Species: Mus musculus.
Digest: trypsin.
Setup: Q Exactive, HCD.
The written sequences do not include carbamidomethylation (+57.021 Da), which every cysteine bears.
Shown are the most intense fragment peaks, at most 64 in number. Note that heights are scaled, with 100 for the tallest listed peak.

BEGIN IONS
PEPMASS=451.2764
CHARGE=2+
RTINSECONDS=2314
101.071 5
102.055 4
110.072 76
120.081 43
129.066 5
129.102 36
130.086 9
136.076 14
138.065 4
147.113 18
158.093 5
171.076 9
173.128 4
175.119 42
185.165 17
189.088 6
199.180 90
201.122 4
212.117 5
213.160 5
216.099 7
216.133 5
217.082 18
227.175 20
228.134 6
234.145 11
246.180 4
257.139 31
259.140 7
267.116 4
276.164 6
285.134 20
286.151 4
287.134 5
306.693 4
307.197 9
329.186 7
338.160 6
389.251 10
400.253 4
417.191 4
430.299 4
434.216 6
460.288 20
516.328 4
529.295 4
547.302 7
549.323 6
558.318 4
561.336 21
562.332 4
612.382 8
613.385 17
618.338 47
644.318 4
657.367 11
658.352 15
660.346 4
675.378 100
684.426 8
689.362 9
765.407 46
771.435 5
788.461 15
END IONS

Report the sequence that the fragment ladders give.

For precursor m/z 451.2764 and charge 2+: neutral mass 900.538 Da.

y ions, from the C-terminus, starting at water plus a proton (19.018):
y1 175.119: +156.101 = R
y2 276.164: +101.045 = T
y3 389.251: +113.087 = L/I
y4 460.288: +71.037 = A
y5 561.336: +101.048 = T
y6 675.378: +114.042 = N
y7 788.461: +113.083 = L/I
Difference between MH+ and the last y ion: 113.08 = L/I

The sequence assigned to this spectrum is LLNTAITR, and its computed mass is 900.539 Da. Telling L from I takes more than these masses.

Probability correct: 0.99
Identified fragments: 175.119: y1; 276.164: y2; 389.251: y3; 460.288: y4; 561.336: y5; 675.378: y6; 788.461: y7; 227.175: b2; 158.093: y1-NH3; 259.140: y2-NH3; 657.367: y6-H2O; 658.352: y6-NH3; 329.186: y6-H2O++; 771.435: y7-NH3; 199.180: a2; 287.134: internal NTA